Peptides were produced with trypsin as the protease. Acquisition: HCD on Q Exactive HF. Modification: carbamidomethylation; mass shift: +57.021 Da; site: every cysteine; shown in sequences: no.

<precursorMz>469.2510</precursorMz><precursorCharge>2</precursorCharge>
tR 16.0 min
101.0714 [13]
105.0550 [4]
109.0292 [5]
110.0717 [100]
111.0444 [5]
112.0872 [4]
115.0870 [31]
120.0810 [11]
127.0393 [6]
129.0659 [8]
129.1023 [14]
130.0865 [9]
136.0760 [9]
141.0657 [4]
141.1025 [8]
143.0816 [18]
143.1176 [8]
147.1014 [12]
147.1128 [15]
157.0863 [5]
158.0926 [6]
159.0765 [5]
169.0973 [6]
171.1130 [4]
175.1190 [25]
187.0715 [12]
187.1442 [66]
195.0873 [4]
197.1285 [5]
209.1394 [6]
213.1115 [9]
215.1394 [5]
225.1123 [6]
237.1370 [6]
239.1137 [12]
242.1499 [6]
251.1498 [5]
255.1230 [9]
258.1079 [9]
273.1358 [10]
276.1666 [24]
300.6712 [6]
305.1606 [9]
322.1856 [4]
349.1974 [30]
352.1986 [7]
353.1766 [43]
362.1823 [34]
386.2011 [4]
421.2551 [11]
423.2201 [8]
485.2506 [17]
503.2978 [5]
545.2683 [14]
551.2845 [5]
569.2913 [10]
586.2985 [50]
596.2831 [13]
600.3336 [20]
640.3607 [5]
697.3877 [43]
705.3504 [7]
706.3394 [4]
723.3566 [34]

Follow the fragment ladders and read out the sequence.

Precursor m/z 469.2510, charge 2+, neutral mass 936.487 Da.

y series | from C-terminus | start H2O + H+ (19.018):
y1 175.1190: +156.1012 = R
y2 322.1856: +147.0666 = F
y3 485.2506: +163.0650 = Y
y4 586.2985: +101.0479 = T
y5 723.3566: +137.0581 = H
MH+ - last y ion: 214.14 = a mass that would fit L/I + T

b fragments, read from the N-terminus, starting with one proton (1.007):
b2 215.1394: +214.1321 = a mass that would fit L/I + T
b3 352.1986: +137.0592 = H

Reading, N- to C-terminus: [gap 214.1321]HTYFR (unresolved stretches are given as masses).

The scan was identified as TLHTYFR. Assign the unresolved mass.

214.1321 = TL (calculated 214.132)
Whole peptide: calculated 936.482 Da, measured 936.487.

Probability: 99%
Peak assignments: 110.0717 immonium H, 112.0872 immonium R-NH3, 120.0810 immonium F, 136.0760 immonium Y, 158.0926 y1-NH3, 175.1190 y1, 187.1442 a2, 197.1285 b2-H2O, 215.1394 b2, 239.1137 internal HT, 251.1498 internal LH, 305.1606 y2-NH3, 322.1856 y2, 352.1986 b3, 353.1766 y5-H2O^2, 362.1823 y5^2, 485.2506 y3, 586.2985 y4, 705.3504 y5-H2O, 723.3566 y5